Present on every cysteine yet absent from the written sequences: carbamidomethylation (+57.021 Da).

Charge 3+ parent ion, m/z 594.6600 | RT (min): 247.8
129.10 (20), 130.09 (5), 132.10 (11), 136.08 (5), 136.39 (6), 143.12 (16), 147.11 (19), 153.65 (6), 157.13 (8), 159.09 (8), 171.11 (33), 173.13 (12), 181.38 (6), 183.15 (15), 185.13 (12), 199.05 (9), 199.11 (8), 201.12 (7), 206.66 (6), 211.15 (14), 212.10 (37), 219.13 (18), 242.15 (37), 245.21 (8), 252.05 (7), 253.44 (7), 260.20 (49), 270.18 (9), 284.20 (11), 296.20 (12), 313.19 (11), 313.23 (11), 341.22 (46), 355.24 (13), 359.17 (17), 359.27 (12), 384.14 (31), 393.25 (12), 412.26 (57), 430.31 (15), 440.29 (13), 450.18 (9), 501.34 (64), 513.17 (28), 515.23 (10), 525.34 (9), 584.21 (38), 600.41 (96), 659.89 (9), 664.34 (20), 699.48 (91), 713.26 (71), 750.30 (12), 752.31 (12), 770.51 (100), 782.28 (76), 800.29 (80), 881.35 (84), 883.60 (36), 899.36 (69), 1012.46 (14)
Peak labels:
147.11  y(1) +K
260.20  y(2) +L
359.27  y(3) +V
430.31  y(4) +A
501.34  y(5) +A
600.41  y(6) +V
699.48  y(7) +V
770.51  y(8) +A
883.60  y(9) +L
384.14  b(3) +MDH
513.17  b(4) +E
584.21  b(5) +A
713.26  b(6) +E
800.29  b(7) +S
899.36  b(8) +V
450.18  b(8)++
129.10  y(1)-H2O
130.09  y(1)-NH3
782.28  b(7)-H2O
881.35  b(8)-H2O
143.12  int(AV-CO)
157.13  int(LA-CO)
171.11  int(AV)
185.13  int(LA)
242.15  int(VAA)
270.18  int(AVV)
284.20  int(VLA)
341.22  int(AVVA)
355.24  int(AAVL)
Rank 1: MDHEAESVLAVVAAVLK, very strong, 99%
Modified residues: none
Formula: C78H132N20O25S
Theoretical neutral mass: 1780.9393 Da
Mass error: +10.6 ppm
Cleavages seen: 14 of 16
Species: Homo sapiens

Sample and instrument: The sample analysed here came from Homo sapiens. Recorded for this sample: material: colon mucosa biopsy (sigmoid); clinical group: ulcerative colitis (non-inflamed tissue); method: nanoLC C18, Q Exactive Plus, positive DDA, label-free. Precursors were fragmented using HCD.